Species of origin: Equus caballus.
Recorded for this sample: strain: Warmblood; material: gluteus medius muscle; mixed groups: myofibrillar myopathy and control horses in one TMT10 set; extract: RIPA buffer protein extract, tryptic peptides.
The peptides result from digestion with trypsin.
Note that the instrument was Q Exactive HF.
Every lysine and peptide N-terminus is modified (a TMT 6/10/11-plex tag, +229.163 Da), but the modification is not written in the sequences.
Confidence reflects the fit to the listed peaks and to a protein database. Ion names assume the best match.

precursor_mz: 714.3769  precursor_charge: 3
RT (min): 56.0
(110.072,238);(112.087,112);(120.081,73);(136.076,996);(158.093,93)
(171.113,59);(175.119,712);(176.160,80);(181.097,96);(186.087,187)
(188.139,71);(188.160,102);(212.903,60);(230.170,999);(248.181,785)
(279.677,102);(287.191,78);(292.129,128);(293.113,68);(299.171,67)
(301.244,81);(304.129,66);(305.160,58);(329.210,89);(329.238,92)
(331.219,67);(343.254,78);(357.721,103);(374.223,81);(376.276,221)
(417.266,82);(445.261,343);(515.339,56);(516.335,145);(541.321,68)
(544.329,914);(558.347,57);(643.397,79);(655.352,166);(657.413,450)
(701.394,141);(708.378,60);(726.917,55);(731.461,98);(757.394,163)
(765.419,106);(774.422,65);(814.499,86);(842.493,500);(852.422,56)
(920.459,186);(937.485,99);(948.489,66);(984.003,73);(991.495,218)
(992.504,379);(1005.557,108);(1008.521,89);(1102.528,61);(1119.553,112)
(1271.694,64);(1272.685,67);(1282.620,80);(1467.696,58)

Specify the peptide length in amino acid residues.
17 residues long.

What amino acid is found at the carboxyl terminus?
Arginine, R.

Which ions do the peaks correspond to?
ion	m/z
imm R-NH3	112.09
imm Y	136.08
y1-NH3	158.09
AV internal	171.11
y1	175.12
GQ internal	186.09
whole tag	230.17
y4++	279.68
b1	287.19
QY internal	292.13
LGQ internal	299.17
y2	331.22
b2	374.22
a3	417.27
b3	445.26
a4	516.34
y4-NH3	541.32
b4	544.33
y4	558.35
b5	657.41
parent-H2O+++	708.38
y6-NH3	757.39
y6	774.42
a7	814.50
b7	842.49
y7-NH3	920.46
y7	937.49
y8-NH3	991.50
b8	1005.56
y8	1008.52
y9-NH3	1119.55
y10-NH3	1282.62
y12-NH3	1467.70

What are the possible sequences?
GSAVLGQYQAYSEQVRR
Certainty: very strong, 99%
Next best: none close

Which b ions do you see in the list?
b1, b2, b3, b4, b5, b7 and b8.

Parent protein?
GDH/6PGL endoplasmic bifunctional protein (H6PD, A0A3Q2I1G0), residues 323 to 339.